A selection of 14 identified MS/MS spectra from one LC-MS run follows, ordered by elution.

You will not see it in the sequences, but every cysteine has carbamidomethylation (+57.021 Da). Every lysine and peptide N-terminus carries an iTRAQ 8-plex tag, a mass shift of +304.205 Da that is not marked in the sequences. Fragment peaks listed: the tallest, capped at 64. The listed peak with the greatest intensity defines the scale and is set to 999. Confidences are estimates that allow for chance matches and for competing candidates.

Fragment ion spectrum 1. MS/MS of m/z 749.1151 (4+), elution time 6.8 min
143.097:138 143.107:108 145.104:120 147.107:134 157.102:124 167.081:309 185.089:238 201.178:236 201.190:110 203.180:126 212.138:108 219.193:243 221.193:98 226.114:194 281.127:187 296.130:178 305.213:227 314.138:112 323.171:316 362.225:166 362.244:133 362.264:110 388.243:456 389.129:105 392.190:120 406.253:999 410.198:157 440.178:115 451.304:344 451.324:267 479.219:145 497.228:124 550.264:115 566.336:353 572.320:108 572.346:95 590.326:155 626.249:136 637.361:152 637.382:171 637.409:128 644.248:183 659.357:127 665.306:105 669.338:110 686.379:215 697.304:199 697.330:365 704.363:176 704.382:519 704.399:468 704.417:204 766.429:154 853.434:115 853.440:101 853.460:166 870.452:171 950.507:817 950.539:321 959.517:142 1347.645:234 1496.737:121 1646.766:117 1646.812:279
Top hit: TPSNPSASDADPPQSSAEPSEADK 0.90
PTMs: only the fixed ones
Theoretical neutral mass: 2992.4359 Da
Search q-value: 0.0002
Assigned peaks: 305.213 is cleaved tag, 323.171 is int(PPQ), 389.129 is int(SDAD), 406.253 is b1, 451.324 is y1, 566.336 is y2, 637.382 is y3, 686.379 is b4-18, 704.382 is b4, 766.429 is y4, 853.460 is y5, 870.452 is b6-18, 950.507 is y6, 959.517 is b7, 1347.645 is b11, 1646.812 is y13

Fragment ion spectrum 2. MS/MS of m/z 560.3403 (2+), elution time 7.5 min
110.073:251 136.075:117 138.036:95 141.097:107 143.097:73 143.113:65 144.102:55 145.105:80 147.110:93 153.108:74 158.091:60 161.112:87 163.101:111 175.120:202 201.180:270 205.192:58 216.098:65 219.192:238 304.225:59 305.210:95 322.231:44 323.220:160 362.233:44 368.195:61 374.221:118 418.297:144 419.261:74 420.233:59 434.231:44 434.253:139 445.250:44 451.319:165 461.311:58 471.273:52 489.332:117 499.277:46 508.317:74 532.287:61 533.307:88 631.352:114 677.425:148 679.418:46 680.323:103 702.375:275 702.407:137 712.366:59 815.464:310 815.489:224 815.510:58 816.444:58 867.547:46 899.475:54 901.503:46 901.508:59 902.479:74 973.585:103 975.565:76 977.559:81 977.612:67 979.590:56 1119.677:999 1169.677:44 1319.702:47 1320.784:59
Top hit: IAVNTAAR 0.90
PTMs: only the fixed ones
Theoretical neutral mass: 1118.6715 Da
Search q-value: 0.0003
Assigned peaks: 158.091 is y1-17, 175.120 is y1, 305.210 is cleaved tag, 418.297 is b1, 489.332 is b2, 532.287 is y5, 631.352 is y6, 702.375 is y7, 1119.677 is precursor

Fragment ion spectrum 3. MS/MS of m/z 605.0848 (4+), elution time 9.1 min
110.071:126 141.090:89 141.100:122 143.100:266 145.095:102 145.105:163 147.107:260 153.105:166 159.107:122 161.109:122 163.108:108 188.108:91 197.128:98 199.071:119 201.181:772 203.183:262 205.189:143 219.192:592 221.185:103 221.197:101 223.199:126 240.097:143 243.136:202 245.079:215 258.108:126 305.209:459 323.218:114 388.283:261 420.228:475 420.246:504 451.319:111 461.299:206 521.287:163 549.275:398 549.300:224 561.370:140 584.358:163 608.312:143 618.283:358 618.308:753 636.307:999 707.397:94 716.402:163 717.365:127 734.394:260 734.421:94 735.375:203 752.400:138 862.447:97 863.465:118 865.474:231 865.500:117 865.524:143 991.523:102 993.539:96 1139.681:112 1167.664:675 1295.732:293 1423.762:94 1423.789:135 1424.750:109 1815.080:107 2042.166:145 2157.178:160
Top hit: DESVKQEQGKDEL 0.99
PTMs: only the fixed ones
Theoretical neutral mass: 2416.3214 Da
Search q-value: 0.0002
Assigned peaks: 243.136 is y2-18, 305.209 is cleaved tag, 420.228 is b1, 521.287 is a2, 549.275 is b2, 608.312 is a3, 618.308 is b3-18, 636.307 is b3, 717.365 is b4-18, 734.394 is int(GKDE), 735.375 is b4, 865.500 is y5, 993.539 is y6, 1139.681 is a5, 1167.664 is b5, 1295.732 is b6, 1424.750 is b7, 2042.166 is b10, 2157.178 is b11

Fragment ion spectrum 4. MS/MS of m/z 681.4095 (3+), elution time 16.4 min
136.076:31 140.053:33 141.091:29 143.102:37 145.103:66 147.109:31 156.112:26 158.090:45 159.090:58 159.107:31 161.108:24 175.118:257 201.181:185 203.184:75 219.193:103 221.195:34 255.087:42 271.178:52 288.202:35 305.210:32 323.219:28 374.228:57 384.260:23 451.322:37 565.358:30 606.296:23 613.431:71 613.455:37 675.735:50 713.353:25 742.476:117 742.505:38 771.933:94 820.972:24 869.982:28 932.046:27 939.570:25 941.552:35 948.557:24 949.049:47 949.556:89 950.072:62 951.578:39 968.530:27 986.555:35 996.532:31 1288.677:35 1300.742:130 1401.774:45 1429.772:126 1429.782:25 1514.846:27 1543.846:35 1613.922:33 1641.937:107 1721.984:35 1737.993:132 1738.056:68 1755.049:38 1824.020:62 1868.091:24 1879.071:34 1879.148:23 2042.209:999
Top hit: KYREDELVILR 0.99
PTMs: only the fixed ones
Theoretical neutral mass: 2041.2145 Da
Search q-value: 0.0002
Assigned peaks: 136.076 is immonium Y, 158.090 is y1-17, 175.118 is y1, 271.178 is y2-17, 288.202 is y2, 305.210 is cleaved tag, 384.260 is y3-17, 613.431 is y5, 675.735 is precursor-17(3+), 742.476 is y6, 771.933 is b7(2+), 968.530 is y8-18, 986.555 is y8, 1288.677 is y10-17, 1300.742 is b5, 1429.782 is b6, 1641.937 is b8, 1737.993 is b9-17, 1755.049 is b9, 1868.091 is b10, 2042.209 is precursor

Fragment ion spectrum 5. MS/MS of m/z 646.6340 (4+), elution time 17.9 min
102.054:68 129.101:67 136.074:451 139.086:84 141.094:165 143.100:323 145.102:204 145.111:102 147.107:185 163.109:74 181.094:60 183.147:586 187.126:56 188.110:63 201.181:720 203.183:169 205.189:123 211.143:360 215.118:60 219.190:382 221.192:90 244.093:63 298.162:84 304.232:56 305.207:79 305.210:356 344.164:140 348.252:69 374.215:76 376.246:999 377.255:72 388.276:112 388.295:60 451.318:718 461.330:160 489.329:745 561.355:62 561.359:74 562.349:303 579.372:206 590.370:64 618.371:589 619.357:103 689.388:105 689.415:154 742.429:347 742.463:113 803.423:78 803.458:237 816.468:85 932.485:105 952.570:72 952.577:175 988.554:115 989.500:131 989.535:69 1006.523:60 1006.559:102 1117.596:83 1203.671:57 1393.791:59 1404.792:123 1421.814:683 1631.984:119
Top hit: AIEANEGKPLPLYQK 0.99
PTMs: only the fixed ones
Theoretical neutral mass: 2582.5200 Da
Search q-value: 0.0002
Assigned peaks: 102.054 is immonium E, 136.074 is immonium Y, 183.147 is int(PL-28), 211.143 is int(PL), 244.093 is int(NE), 305.210 is cleaved tag, 348.252 is a1, 376.246 is b1, 451.318 is y1, 461.330 is a2, 489.329 is b2, 561.359 is y2-18, 562.349 is y2-17, 579.372 is y2, 590.370 is a3, 618.371 is b3, 689.415 is b4, 742.429 is y3, 803.458 is b5, 816.468 is b10(2+), 932.485 is b6, 952.577 is y5, 989.535 is b7, 1404.792 is b8-17, 1421.814 is b8, 1631.984 is b10

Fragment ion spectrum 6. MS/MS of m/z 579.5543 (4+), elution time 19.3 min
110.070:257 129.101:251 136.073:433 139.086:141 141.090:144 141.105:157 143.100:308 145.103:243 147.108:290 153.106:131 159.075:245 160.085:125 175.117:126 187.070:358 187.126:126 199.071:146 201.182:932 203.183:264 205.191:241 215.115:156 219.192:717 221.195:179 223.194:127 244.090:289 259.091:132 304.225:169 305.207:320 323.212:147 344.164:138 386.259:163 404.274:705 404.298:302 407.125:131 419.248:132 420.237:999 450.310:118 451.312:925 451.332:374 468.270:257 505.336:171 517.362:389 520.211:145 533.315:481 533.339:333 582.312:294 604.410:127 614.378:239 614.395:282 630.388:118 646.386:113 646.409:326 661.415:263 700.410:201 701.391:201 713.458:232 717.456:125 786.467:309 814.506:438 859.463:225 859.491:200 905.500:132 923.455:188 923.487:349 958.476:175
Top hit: DLLASMQNQSESQQK 0.90
PTMs: only the fixed ones
Theoretical neutral mass: 2314.2048 Da
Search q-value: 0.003
Assigned peaks: 420.237 is b1, 451.312 is y1, 505.336 is a2, 533.315 is b2, 646.409 is b3, 717.456 is b4, 786.467 is b5-18, 905.500 is y5-18, 923.487 is y5

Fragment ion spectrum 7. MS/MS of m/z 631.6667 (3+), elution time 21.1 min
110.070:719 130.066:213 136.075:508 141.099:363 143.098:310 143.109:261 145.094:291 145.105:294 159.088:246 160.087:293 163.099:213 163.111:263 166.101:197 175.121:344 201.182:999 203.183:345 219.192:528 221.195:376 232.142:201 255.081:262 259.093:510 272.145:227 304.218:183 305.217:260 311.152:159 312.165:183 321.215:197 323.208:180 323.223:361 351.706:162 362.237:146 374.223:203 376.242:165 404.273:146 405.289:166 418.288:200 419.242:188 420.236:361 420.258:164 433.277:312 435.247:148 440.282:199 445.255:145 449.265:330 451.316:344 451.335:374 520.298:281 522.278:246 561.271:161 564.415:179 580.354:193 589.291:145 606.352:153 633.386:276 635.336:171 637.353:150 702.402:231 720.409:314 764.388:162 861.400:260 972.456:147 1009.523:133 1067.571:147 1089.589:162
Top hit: GSALSALQGTNDEIGR 0.99
PTMs: only the fixed ones
Theoretical neutral mass: 1891.9906 Da
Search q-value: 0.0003
Assigned peaks: 175.121 is y1, 232.142 is y2, 362.237 is b1, 449.265 is b2, 520.298 is b3, 589.291 is y5, 633.386 is b4, 702.402 is b5-18, 720.409 is b5, 861.400 is y8, 972.456 is y9-17

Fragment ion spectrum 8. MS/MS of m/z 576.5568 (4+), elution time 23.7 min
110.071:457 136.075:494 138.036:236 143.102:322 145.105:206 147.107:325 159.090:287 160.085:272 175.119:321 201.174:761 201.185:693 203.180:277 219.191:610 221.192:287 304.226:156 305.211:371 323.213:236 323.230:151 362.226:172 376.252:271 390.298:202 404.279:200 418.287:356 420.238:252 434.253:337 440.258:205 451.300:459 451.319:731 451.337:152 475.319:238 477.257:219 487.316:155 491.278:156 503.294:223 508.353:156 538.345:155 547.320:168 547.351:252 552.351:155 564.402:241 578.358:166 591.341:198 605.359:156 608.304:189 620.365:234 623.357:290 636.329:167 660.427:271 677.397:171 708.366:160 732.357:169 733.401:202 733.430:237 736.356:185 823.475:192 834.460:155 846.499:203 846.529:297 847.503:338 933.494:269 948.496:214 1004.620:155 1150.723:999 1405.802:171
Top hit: EILGTCVSVGCTVDGK 0.90
PTMs: only the fixed ones
Theoretical neutral mass: 2302.2122 Da
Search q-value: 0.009
Assigned peaks: 305.211 is cleaved tag, 434.253 is b1, 451.319 is y1, 605.359 is y3-18, 623.357 is y3, 660.427 is b3, 823.475 is y5

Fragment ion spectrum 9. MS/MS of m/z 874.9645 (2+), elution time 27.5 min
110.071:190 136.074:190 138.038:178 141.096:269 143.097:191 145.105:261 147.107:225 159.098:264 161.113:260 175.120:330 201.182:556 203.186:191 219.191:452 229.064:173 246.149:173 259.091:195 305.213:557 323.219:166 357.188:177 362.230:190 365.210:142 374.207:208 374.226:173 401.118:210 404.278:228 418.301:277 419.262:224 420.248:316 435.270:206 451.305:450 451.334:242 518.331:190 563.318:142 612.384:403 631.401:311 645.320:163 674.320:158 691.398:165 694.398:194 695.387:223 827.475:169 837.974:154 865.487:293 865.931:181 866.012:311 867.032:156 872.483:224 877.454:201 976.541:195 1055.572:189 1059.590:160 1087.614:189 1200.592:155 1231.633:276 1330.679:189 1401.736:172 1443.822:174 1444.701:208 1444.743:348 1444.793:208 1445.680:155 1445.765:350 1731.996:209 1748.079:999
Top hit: GGVIMDVVNADQAR 0.90
PTMs: only the fixed ones
Theoretical neutral mass: 1747.9194 Da
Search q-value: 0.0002
Assigned peaks: 175.120 is y1, 305.213 is cleaved tag, 357.188 is y3-17, 362.230 is b1, 419.262 is b2, 518.331 is b3, 631.401 is b4, 674.320 is y6, 976.541 is b7, 1231.633 is y11, 1330.679 is y12

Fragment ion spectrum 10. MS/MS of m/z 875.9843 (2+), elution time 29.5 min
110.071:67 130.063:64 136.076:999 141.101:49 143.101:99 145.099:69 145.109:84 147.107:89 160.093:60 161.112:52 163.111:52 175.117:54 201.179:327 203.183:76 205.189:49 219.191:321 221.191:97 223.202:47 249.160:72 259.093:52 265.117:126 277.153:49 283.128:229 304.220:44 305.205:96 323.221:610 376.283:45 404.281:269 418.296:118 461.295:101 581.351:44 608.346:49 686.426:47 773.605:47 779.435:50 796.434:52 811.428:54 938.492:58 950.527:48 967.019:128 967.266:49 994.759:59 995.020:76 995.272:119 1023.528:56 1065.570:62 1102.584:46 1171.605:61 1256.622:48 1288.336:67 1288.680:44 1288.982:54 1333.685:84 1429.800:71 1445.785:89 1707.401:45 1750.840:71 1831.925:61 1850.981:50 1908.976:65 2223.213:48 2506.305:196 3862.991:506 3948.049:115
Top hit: LYGSPQDIEGVIR 0.90
PTMs: only the fixed ones
Theoretical neutral mass: 1749.9568 Da
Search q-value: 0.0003
Assigned peaks: 136.076 is immonium Y, 175.117 is y1, 418.296 is b1, 581.351 is b2, 686.426 is y6, 950.527 is b6, 1065.570 is b7, 1333.685 is y12, 1445.785 is b11-18

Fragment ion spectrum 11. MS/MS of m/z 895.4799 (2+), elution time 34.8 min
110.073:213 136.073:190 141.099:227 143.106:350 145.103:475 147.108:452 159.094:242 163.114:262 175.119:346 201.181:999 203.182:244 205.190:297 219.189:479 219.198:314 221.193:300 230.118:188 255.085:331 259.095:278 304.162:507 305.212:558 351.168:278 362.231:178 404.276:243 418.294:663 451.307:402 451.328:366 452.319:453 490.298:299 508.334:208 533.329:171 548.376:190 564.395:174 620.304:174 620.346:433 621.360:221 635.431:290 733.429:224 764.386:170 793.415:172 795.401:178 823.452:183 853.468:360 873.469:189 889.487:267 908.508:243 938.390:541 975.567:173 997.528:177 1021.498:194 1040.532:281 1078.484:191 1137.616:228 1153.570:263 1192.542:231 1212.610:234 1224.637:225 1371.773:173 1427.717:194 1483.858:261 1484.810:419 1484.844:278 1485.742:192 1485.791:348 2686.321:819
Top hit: GQYYQLLPFGSGR 0.90
PTMs: only the fixed ones
Theoretical neutral mass: 1788.9466 Da
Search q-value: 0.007
Assigned peaks: 136.073 is immonium Y, 175.119 is y1, 305.212 is cleaved tag, 362.231 is b1, 490.298 is b2, 620.304 is y6, 1040.532 is b6-17, 1137.616 is y10

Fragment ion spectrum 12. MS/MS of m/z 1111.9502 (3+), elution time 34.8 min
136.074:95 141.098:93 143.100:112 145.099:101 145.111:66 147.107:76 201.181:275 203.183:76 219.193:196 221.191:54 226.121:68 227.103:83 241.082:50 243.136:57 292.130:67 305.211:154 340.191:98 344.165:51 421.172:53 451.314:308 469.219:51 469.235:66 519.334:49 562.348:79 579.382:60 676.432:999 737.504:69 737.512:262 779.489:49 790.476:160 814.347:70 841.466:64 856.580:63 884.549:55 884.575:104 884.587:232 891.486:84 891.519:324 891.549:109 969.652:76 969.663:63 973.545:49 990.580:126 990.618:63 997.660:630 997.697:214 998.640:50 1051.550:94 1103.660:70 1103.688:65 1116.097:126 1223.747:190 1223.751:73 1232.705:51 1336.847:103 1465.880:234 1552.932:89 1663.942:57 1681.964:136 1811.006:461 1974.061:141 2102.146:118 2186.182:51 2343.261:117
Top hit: KFLPELESEEYQELVTNPQK 0.99
PTMs: only the fixed ones
Theoretical neutral mass: 3332.8272 Da
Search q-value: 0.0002
Assigned peaks: 136.074 is immonium Y, 227.103 is int(PE), 292.130 is int(YQ), 305.211 is cleaved tag, 421.172 is int(EYQ), 451.314 is y1, 562.348 is y2-17, 579.382 is y2, 676.432 is y3, 737.512 is b1, 790.476 is y4, 856.580 is a2, 884.587 is b2, 891.519 is y5, 969.663 is a3, 973.545 is y6-17, 990.580 is y6, 997.660 is b3, 1051.550 is b12(2+), 1103.660 is y7, 1116.097 is b13(2+), 1223.751 is b5, 1232.705 is y8, 1336.847 is b6, 1465.880 is b7, 1552.932 is b8, 1663.942 is b9-18, 1681.964 is b9, 1811.006 is b10, 1974.061 is b11, 2102.146 is b12

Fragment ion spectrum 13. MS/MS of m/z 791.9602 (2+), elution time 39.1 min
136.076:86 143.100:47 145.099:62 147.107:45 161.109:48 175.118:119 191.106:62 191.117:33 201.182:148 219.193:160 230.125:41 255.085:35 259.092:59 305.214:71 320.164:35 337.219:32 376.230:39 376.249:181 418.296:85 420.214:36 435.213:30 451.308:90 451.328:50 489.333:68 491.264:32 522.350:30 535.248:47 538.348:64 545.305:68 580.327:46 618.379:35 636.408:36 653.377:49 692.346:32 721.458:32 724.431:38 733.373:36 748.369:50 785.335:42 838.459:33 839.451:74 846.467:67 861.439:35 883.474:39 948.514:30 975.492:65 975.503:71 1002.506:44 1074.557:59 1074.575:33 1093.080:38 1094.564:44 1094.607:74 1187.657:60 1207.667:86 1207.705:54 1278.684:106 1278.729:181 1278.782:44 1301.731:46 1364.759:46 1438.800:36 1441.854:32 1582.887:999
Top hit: ALFTIVVSGTDR 0.90
PTMs: only the fixed ones
Theoretical neutral mass: 1581.9033 Da
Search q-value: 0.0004
Assigned peaks: 175.118 is y1, 305.214 is cleaved tag, 376.249 is b1, 489.333 is b2, 535.248 is y5, 636.408 is b3, 733.373 is y7, 846.467 is y8, 1094.564 is y10, 1207.667 is y11

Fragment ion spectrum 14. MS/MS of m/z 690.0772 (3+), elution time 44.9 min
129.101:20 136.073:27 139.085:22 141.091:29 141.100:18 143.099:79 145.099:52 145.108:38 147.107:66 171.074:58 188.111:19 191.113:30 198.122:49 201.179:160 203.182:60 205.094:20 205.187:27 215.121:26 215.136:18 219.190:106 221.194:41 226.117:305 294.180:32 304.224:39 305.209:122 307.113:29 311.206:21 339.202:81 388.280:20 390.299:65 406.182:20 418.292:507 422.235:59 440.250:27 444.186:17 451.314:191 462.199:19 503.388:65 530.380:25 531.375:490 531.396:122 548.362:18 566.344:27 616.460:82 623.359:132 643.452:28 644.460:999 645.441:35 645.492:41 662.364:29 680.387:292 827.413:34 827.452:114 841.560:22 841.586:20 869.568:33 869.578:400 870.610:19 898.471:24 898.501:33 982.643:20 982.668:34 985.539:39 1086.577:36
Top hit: LLLPQITSAFGGDK 0.99
PTMs: only the fixed ones
Theoretical neutral mass: 2067.2189 Da
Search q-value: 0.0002
Assigned peaks: 198.122 is int(PQ-28), 205.094 is int(FG), 226.117 is int(PQ), 339.202 is int(LPQ), 390.299 is a1, 418.292 is b1, 440.250 is int(PQIT), 451.314 is y1, 503.388 is a2, 531.375 is b2, 566.344 is y2, 616.460 is a3, 623.359 is y3, 644.460 is b3, 680.387 is y4, 827.452 is y5, 869.578 is b5, 898.501 is y6, 982.668 is b6, 985.539 is y7, 1086.577 is y8

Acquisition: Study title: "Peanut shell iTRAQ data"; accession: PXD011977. Species sampled: Arachis hypogaea. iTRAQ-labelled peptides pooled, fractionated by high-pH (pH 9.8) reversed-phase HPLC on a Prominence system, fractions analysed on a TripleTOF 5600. Recorded for this sample: run type: fraction series; material: shell; extract: high-pH reversed-phase peptide fraction; itraq channels: mixed treatment conditions. Protease used: trypsin. The data come from TripleTOF 5600.